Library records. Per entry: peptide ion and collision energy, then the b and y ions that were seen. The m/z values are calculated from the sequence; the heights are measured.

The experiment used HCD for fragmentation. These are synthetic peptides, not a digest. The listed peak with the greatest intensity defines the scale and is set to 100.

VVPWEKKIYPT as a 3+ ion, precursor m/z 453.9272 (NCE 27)
199.144 24 b2
217.118 45 y2
380.182 6 y3
532.792 8 y8^2
581.319 100 y9^2
621.361 1 y5
630.853 6 y10^2
749.456 2 y6
878.498 5 y7
1064.578 2 y8

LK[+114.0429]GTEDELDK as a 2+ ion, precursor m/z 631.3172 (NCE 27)
147.113 6 y1
262.140 10 y2
356.229 20 b2
375.224 6 y3
413.251 2 b3
504.266 7 y4
514.298 1 b4
574.775 44 y9^2
619.293 4 y5
643.341 2 b5
748.336 4 y6
758.368 4 b6
849.384 6 y7
887.411 5 b7
906.405 100 y8
1000.495 4 b8
1115.521 4 b9
1148.543 5 y9

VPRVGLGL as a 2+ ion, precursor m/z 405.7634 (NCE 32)
132.102 33 y1
189.123 28 y2
197.128 3 b2
255.163 1 b5^2
302.207 1 y3
353.230 6 b3
356.229 12 y7^2
452.298 1 b4
509.319 14 b5
614.398 14 y6
622.404 20 b6
679.425 26 b7
711.451 100 y7

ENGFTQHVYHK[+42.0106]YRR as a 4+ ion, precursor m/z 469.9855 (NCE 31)
175.119 11 y1
332.698 2 y4^2
400.884 35 y8^3
401.228 31 y5^2
443.571 1 y9^3
477.253 51 y10^3
482.759 46 y6^2
526.276 12 y11^3
532.293 57 y7^2
545.283 21 y12^3
600.823 100 y8^2
664.852 21 y9^2
715.376 38 y10^2
817.421 1 y12^2

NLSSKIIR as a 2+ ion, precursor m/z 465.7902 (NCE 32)
175.119 9 y1
228.134 14 b2
265.195 2 y4^2
288.203 5 y2
315.166 3 b3
352.227 15 y6^2
401.287 12 y3
408.769 14 y7^2
529.382 7 y4
616.414 22 y5
643.377 1 b6
703.446 100 y6
816.530 5 y7

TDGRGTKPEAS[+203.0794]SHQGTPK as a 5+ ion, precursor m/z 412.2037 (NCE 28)
147.113 24 y1
217.082 16 b2
244.166 100 y2
265.650 6 y5^2
334.180 12 y6^2
345.213 8 y3
358.688 6 b7^2
377.696 3 y7^2
402.235 19 y4
407.214 7 b8^2
430.204 2 b4
435.209 2 b11^3
447.881 15 y11^3
487.226 7 b5
507.254 2 b10^2
530.293 33 y5
543.269 2 y14^3
588.274 17 b6
667.352 10 y6
716.369 35 b7
754.384 8 y7

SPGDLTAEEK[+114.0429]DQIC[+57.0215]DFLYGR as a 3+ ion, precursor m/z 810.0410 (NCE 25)
185.092 11 b2
232.140 20 y2
242.114 4 b3
357.140 22 b4
395.204 23 y3
465.711 7 y7^2
470.225 21 b5
508.288 14 y4
522.253 6 y8^2
571.272 10 b6
571.770 3 b10^2
586.282 9 y9^2
629.283 9 b11^2
642.309 9 b7
655.356 14 y5
693.313 13 b12^2
749.855 28 b13^2
764.864 12 y11^2
770.383 25 y6
771.352 17 b8
829.386 14 y12^2
829.870 14 b14^2
887.383 10 b15^2
893.907 11 y13^2
900.395 14 b9
929.425 34 y14^2
930.414 100 y7
960.918 4 b16^2
979.949 49 y15^2
1017.460 4 b17^2
1036.491 22 y16^2
1043.498 32 y8
1094.005 9 y17^2
1122.516 28 y18^2
1142.532 6 b10
1171.556 11 y9
1257.559 7 b11
1286.583 13 y10
1385.618 5 b12
1498.702 6 b13

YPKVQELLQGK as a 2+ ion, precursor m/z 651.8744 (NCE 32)
147.113 19 y1
204.134 40 y2
261.123 16 b2
332.193 20 y3
373.198 2 b6^2
389.218 21 b3
429.740 2 b7^2
445.277 15 y4
488.287 19 b4
521.816 45 y9^2
558.361 11 y5
570.343 100 y10^2
616.345 4 b5
687.404 12 y6
745.388 7 b6
815.462 27 y7
858.472 10 b7
914.531 42 y8
971.556 11 b8
1042.625 24 y9
1099.615 7 b9
1139.678 5 y10
1156.636 2 b10

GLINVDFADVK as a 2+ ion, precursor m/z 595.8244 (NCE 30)
147.113 6 y1
171.113 28 b2
246.181 26 y2
284.197 18 b3
361.208 8 y3
398.240 6 b4
432.245 10 y4
497.308 3 b5
510.772 6 y9^2
567.314 6 y10^2
579.314 26 y5
694.341 61 y6
793.409 40 y7
907.452 100 y8
1020.536 21 y9

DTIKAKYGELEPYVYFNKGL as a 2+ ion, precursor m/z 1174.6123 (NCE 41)
217.082 67 b2
317.218 100 y3
330.166 15 b3
431.261 33 y4
458.261 16 b4
529.298 83 b5
578.330 15 y5
624.827 8 b11^2
657.393 13 b6
673.354 18 b12^2
741.393 18 y6
754.885 4 b13^2
820.456 15 b7
840.461 6 y7
877.478 6 b8
1006.520 12 b9
1100.578 8 y9
1119.604 8 b10
1248.647 15 b11

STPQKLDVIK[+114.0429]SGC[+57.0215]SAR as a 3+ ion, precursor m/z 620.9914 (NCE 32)
175.119 8 y1
189.087 19 b2
246.156 2 y2
319.140 1 y6^2
328.192 2 b6^2
333.188 4 y3
440.209 16 y7^2
493.219 6 y4
496.751 8 y8^2
542.293 2 b5
546.285 4 y9^2
550.240 34 y5
612.851 2 b10^2
637.272 100 y6
655.377 2 b6
660.340 2 y11^2
724.388 18 y12^2
770.404 5 b7
788.417 4 y13^2
836.944 45 y14^2
869.473 10 b8
879.410 43 y7
982.557 2 b9
992.494 12 y8
1091.563 7 y9
1206.590 10 y10
1319.674 9 y11
1447.769 3 y12

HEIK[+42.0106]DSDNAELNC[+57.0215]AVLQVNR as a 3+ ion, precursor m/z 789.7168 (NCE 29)
175.119 20 y1
267.109 8 b2
289.162 34 y2
380.193 7 b3
388.230 34 y3
491.217 15 b8^2
516.289 63 y4
526.736 60 b9^2
550.298 28 b4
591.257 15 b10^2
629.373 100 y5
647.799 8 b11^2
665.325 21 b5
728.441 67 y6
752.357 8 b6
784.836 32 b13^2
799.478 60 y7
867.384 24 b7
959.509 48 y8
1052.464 29 b9
1073.552 54 y9
1181.507 65 b10
1186.636 9 y10
1294.591 21 b11
1408.634 6 b12

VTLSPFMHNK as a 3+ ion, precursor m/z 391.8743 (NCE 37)
147.113 14 y1
201.123 38 b2
261.156 85 y2
338.665 3 y5^2
387.192 35 y6^2
398.215 100 y3
401.239 2 b4
430.708 4 y7^2
529.255 63 y4
676.324 55 y5
773.376 29 y6
860.408 10 y7

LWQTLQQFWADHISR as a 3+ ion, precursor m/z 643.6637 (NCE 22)
300.171 26 b2
428.229 6 b3
442.722 1 y7^2
516.257 2 y8^2
529.277 2 b4
580.286 3 y9^2
627.321 1 y5
642.361 2 b5
644.315 16 y10^2
698.358 3 y6
700.857 11 y11^2
751.381 40 y12^2
815.410 100 y13^2
884.437 2 y7
908.450 6 y14^2
1031.506 2 y8